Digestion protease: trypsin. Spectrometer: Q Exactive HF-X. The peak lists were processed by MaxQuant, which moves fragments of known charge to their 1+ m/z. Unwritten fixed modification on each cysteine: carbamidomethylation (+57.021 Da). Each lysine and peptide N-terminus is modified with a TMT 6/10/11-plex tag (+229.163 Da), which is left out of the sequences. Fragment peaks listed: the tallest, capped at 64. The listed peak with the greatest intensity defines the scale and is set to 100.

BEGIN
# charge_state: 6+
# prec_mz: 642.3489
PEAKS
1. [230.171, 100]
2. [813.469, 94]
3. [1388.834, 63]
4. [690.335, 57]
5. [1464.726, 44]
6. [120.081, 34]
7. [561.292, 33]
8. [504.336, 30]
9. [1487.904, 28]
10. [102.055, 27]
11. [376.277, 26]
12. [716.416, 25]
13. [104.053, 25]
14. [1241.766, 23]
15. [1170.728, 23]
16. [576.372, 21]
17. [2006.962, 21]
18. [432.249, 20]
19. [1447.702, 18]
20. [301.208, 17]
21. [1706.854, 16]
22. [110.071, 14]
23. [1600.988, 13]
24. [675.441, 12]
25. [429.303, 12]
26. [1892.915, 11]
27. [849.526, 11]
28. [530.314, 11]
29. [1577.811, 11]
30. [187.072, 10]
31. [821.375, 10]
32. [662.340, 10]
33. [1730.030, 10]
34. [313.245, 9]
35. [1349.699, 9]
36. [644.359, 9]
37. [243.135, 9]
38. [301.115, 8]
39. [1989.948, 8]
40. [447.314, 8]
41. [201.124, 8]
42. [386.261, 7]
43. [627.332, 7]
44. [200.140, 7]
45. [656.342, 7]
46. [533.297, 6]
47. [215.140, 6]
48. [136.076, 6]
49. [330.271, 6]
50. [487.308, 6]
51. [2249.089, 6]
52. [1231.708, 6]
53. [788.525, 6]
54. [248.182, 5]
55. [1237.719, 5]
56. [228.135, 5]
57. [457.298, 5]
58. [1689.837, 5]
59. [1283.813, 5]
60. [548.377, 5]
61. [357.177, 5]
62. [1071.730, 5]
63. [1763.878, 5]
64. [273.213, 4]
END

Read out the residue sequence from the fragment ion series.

The 6+ precursor at m/z 642.3489 corresponds to a neutral mass of 3848.050 Da.

y series | from C-terminus | start H2O + H+ (19.018):
y1 376.277: +357.259 = K(+229.16)
y2 504.336: +128.059 = Q
y4 716.416: +212.080 = perhaps D + P (order unknown)
y5 813.469: +97.053 = P
y6 1170.728: +357.259 = K(+229.16)
y7 1241.766: +71.038 = A
y8 1388.834: +147.068 = F
y9 1487.904: +99.070 = V
y10 1600.988: +113.084 = L/I
y11 1730.030: +129.042 = E
From the last y ion to the intact peptide (MH+): 2119.03 = a stretch of undetermined residues

Reading the b ions from the N-terminus, with a proton (1.007) as the start:
b1 301.208: +300.201 = A with the terminal +229.16
b2 432.249: +131.041 = M
b3 561.292: +129.043 = E
b4 690.335: +129.043 = E
b5 821.375: +131.040 = M
b(n) 1349.699: +528.324 = a stretch of undetermined residues
b(n) 1464.726: +115.027 = D
b(n) 1577.811: +113.085 = L/I
b(n) 1706.854: +129.043 = E
b(n) 1763.878: +57.024 = G
b(n) 1892.915: +129.037 = E
b(n) 2006.962: +114.047 = N
b(n) 2249.089: +242.127 = perhaps E + L/I (order unknown)

Between the cleavages of b 2006.962 and y 1730.030, by the precursor mass: 113.07 = L/I

The steps fix AMEEM[gap 528.324]DLEGENLELVFAKP[gap 212.080]QK, where a mass stands for residues that they leave open. Mass does not tell L from I, so L stands for either.

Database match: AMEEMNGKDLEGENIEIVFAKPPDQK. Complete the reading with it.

Gap 528.324 -> NGK(+229.16) (528.322)
Gap 212.080 -> PD (212.080)
Peptide mass: 3848.051 Da (calculated).

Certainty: 99%
Assignments: y1 (376.277) | y2 (504.336) | y4 (716.416) | y5 (813.469) | y6 (1170.728) | y7 (1241.766) | y8 (1388.834) | y9 (1487.904) | y10 (1600.988) | y11 (1730.030) | b1 (301.208) | b2 (432.249) | b3 (561.292) | b4 (690.335) | b5 (821.375) | b8 (1349.699) | b9 (1464.726) | b10 (1577.811) | b11 (1706.854) | b12 (1763.878) | b13 (1892.915) | b14 (2006.962) | b16 (2249.089) | y2-NH3 (487.308) | b9-NH3 (1447.702) | b11-NH3 (1689.837) | b14-NH3 (1989.948) | a1 (273.213) | a3 (533.297) | a4 (662.340) | EG internal (187.072) | NI-CO internal (200.140) | LE-CO internal (215.140) | NI internal (228.135) | LE internal (243.135) | GEN internal (301.115) | ENI internal (357.177) | AK internal (429.303) | GKD internal (530.314) | FAK internal (576.372) | NGKD internal (644.359) | VFAK internal (675.441) | imm. E (102.055) | imm. M (104.053) | imm. F (120.081) | intact tag (230.171)